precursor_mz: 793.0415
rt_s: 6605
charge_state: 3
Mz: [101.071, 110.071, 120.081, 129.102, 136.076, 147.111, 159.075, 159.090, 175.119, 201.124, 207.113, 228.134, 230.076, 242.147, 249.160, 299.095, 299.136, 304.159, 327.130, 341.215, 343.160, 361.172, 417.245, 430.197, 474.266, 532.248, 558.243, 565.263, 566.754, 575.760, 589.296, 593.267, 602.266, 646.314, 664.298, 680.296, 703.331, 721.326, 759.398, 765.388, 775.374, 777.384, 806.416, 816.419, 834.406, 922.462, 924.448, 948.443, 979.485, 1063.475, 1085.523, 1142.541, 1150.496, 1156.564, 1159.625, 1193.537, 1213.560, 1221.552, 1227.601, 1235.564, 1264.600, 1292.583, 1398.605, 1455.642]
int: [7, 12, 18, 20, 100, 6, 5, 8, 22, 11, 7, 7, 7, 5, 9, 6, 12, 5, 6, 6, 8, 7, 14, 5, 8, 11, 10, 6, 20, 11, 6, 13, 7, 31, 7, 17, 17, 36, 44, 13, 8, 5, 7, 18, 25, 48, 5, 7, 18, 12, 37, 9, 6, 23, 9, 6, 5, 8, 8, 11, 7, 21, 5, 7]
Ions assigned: imm Y = 136.08 | y(7) = 922.46 | y(6) = 759.40 | y(8) = 1085.52 | b(5) = 721.33 | y(5) = 646.31 | b(6) = 834.41 | y(9) = 1156.56 | y(1) = 175.12 | b(11) = 1292.58 | b(9)-18(2+) = 566.75 | y(3) = 417.25 | b(4) = 593.27 | b(8) = 1063.48 | b(9)(2+) = 575.76 | b(8)(2+) = 532.25 | int(LND) = 343.16 | b(10) = 1221.55 | y(10) = 1227.60 | int(LN) = 228.13 | int(ND) = 230.08 | b(12) = 1455.64 | imm Q = 101.07 | a(6) = 806.42 | b(7) = 948.44 | b(10)-18(2+) = 602.27 | b(5)(2+) = 361.17 | b(9) = 1150.50 | int(QL) = 242.15 | y(2) = 304.16 | int(SA) = 159.08 | b(3) = 430.20
Candidates:
  (+57.02)-SREYQLNDSAAYYLNDLER [45%]
  SRE(+57.02)YQLNDSAAYYLNDLER [25%]
  another sequence or form [30%]
Localization is not certain.

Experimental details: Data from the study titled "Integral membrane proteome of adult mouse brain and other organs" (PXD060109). Organism of origin: Mus musculus. Sample conditions: genotype: wild type; material: lung; extract: integral membrane fraction (carbonate-extracted); time: adult. The protease here was trypsin.